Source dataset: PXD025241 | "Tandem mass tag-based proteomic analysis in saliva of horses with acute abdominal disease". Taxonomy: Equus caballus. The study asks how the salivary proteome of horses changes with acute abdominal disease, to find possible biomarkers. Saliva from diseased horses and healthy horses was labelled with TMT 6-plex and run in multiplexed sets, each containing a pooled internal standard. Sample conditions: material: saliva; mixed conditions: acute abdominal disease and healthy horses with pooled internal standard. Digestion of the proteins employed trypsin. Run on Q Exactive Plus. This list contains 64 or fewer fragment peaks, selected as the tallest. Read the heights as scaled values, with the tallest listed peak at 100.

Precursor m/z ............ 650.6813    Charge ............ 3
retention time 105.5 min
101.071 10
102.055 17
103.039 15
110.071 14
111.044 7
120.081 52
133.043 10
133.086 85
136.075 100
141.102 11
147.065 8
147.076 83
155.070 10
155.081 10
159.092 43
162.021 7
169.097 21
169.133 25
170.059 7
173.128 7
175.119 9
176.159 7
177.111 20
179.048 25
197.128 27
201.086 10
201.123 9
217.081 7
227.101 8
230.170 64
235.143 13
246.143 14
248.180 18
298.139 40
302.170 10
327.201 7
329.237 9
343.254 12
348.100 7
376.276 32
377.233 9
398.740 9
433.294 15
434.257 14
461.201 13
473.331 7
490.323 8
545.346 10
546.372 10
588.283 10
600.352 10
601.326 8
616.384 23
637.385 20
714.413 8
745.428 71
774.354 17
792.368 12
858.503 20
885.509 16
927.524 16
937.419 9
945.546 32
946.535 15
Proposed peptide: (+229.16)-TITAELSPAEYVEAVQ
Reliability: leaning, 80%
Alternative assignments: none of these - doubtful, 20%
Observed mass: 1949.022 Da
Peak identities: {"immonium Y": 136.075, "y1": 147.076, "b5": 745.428, "whole tag": 230.170, "int(PAE)": 298.139, "b7": 945.546, "b4": 616.384, "b6": 858.503, "immonium E": 102.055, "b7-H2O": 927.524, "y2": 246.143, "int(PAEY)": 461.201, "b3": 545.346, "immonium Q": 101.071}